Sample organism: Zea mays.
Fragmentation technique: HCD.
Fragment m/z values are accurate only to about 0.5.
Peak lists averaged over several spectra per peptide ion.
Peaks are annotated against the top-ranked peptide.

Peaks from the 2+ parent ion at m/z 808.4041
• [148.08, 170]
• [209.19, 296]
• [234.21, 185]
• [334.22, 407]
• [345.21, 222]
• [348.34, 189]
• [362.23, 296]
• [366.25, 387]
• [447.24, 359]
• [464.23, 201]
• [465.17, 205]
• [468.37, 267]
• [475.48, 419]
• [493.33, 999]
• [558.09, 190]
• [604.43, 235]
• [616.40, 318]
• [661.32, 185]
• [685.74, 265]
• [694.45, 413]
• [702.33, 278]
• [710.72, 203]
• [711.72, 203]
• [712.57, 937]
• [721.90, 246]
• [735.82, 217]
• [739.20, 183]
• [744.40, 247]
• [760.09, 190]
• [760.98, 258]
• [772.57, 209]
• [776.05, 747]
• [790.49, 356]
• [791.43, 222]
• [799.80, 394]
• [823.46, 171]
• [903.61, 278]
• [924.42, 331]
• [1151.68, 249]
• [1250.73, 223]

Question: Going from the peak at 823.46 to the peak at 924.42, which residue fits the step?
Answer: The gap is 100.96, which matches threonine (T), residue mass 101.05.

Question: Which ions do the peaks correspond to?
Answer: 468.37 (y4) | 823.46 (y7) | 924.42 (y8) | 1151.68 (y10) | 1250.73 (y11) | 694.45 (y12++) | 366.25 (b3) | 348.34 (b3-H2O) | 447.24 (b4-H2O) | 799.80 (precursor-H2O++)

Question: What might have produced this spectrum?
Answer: EVHVQVTHSMPSHK
ID confidence: confident, 99%